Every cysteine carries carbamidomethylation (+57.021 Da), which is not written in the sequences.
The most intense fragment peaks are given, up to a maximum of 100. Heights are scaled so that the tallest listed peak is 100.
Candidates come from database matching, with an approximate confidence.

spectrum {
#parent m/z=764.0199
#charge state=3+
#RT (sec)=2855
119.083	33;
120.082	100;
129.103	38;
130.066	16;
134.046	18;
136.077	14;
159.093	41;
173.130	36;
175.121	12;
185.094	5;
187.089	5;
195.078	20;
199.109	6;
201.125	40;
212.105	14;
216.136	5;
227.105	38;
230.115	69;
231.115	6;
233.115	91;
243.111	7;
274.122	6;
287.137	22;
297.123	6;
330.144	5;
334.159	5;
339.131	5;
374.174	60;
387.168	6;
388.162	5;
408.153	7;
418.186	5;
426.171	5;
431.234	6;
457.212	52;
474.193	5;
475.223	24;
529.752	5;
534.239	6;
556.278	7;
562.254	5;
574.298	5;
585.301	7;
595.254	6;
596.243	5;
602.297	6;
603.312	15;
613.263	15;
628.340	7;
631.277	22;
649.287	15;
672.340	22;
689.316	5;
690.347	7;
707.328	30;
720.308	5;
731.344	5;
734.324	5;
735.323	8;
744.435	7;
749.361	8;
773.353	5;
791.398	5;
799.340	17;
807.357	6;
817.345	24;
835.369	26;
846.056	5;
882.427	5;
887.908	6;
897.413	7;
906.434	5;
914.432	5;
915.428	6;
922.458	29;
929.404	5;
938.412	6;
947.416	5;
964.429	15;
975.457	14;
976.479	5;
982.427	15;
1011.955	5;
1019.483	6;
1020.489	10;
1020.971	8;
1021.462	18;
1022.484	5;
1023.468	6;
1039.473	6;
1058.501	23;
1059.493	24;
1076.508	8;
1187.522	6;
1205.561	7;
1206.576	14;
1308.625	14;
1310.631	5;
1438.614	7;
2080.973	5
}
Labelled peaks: y_1 +D = 134.046; y_2 +V = 233.115; y_3 +T = 334.159; y_6 +PEF = 707.328; y_8 +SK = 922.458; y_12 = 1308.625; y_16++ = 915.428; b_2 +TQ = 230.115; b_3 +G = 287.137; b_4 +S = 374.174; b_6 +ST = 562.254; b_7 +S = 649.287; b_8 +W = 835.369; b_9 +F = 982.427; b_10 +G = 1039.473; y_6-H2O = 689.316; y_16-H2O++ = 906.434; b_2-H2O = 212.105; b_7-H2O = 631.277; b_8-H2O = 817.345; b_9-H2O = 964.429; b_10-H2O = 1021.462; b_14-NH3 = 1438.614; b_19-NH3++ = 1020.971; internal TV-CO = 173.130; internal PE-CO = 199.109; internal TV = 201.125; internal SK = 216.136; internal PE = 227.105; internal NQ = 243.111; internal SW = 274.122; internal SNQ = 330.144; internal GSNQ = 387.168; internal PEFT = 475.223; imm F = 120.082; imm W = 159.093
Call: TQGSSTSWFGSNQSKPEFTVD
Certainty: 0.99
Other candidates: none close
Mods: none
Molecular formula: C99H144N26O37
Theoretical neutral mass: 2289.0186 Da
Precursor mass error: +8.4 ppm
Explained intensity: 58%
Bond coverage: 14 of 20
Protein match: Rho GTPase-activating protein 12 (ARHGAP12, Q8IWW6)
Order not fixed by the main ion series: T1-Q2, S11-Q13, S14-K15, P16-F18

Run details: The sample comes from Homo sapiens. Fragmentation technique: HCD.